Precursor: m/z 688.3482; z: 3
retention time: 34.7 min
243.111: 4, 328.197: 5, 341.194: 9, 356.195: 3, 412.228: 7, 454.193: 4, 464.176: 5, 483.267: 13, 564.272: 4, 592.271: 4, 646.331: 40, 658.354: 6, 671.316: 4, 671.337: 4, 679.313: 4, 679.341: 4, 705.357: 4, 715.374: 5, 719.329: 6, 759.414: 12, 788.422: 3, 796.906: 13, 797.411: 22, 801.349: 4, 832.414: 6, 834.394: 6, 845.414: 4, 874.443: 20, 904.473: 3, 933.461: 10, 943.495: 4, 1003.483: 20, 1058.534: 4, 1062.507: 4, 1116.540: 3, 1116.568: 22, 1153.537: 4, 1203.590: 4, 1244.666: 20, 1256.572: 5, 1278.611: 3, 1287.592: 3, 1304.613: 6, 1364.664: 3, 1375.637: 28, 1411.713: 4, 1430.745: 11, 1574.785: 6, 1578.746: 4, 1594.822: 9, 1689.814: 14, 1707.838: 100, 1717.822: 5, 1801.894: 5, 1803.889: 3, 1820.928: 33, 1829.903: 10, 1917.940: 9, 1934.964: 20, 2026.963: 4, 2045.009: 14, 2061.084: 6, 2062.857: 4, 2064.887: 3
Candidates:
1. GANIDYNAKLEDIYAAHGK - 0.99
Mods: none
Elemental formula: C91H139N25O30
Calculated monoisotopic mass: 2062.0120 Da
Mass error: +5.2 ppm
Share of listed intensity explained: 68%
Species: Chryseobacterium nematophagum
Observed mass: 2062.023 Da
Residues whose order the peaks leave open: G1-A2, H17-K19
Fragment annotation:
1707.84,y15+
646.33,y6+
1820.93,y16+
797.41,y14++ 13C
1116.57,y10+
1244.67,y11+
1934.96,y17+
874.44,y8+
1003.48,y9+
1689.81,y15-H2O+
483.27,y5+
796.91,y14++
759.41,y7+
341.19,y3+
1917.94,y17-NH3+
412.23,y4+
1574.79,y14-H2O+
1304.61,b12+
658.35,y12++
715.37,y13++
464.18,int. DYNA
328.20,a4+
243.11,b3+
845.41,y15-H2O++
801.35,b8-H2O+
454.19,b5-NH3+
1287.59,b12-NH3+
1803.89,y16-NH3+
356.20,b4+

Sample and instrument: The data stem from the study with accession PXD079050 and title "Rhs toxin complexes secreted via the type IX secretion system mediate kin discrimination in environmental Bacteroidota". Material from Chryseobacterium nematophagum was analysed. Recorded for this sample: material: culture supernatant (secreted proteins); time: overnight culture; extract: TCA precipitation. The sample was digested using trypsin. The mass spectrometer was timsTOF HT.